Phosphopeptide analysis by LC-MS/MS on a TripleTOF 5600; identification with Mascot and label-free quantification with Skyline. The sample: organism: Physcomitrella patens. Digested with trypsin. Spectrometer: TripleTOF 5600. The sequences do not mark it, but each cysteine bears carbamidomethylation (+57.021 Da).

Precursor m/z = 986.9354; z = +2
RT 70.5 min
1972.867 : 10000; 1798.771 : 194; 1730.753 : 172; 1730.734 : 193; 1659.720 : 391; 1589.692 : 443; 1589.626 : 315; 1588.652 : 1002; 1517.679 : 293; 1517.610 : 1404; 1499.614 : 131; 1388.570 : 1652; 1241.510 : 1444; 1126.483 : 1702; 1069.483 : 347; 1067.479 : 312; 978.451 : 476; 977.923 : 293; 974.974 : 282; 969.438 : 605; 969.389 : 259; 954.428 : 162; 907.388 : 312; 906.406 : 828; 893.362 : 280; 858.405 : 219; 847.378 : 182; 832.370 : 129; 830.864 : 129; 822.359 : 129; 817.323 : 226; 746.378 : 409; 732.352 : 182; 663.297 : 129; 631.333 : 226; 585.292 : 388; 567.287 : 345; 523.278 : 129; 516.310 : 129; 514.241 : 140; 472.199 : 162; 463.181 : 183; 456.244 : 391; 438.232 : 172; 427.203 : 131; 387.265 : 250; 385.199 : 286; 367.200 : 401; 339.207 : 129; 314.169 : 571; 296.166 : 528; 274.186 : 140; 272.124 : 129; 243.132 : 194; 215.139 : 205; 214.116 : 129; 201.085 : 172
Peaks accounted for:
201.085 int(AE)
214.116 int(AAA)
215.139 a2
243.132 b2
272.124 int(AAE)
274.186 y2
296.166 b3-H2O
314.169 b3
367.200 b4-H2O
387.265 y3
438.232 b5-H2O
456.244 b5
463.181 int(AEFD)
516.310 y4
567.287 b6-H2O
585.292 b6
631.333 y5
732.352 b7
746.378 y6
847.378 b8
906.406 y7
977.923 p-H2O 2+
1067.479 b10
1069.483 y8
1126.483 y9
1241.510 y10
1388.570 y11
1499.614 y12-H2O
1517.610 y12
1588.652 y13
1659.720 y14
1730.734 y15
1798.771 b16
Proposed sequence: ELAAAEFDGYCDDELVR (high, 99%)
Modified residues: only the fixed ones; Elemental formula: C84H125N21O32S; Theoretical neutral mass: 1971.8520 Da; Matched intensity: 49%; Cleavages seen: 15 of 16; Precursor neutral mass: 1971.856 Da; Residues whose order the peaks leave open: E1-L2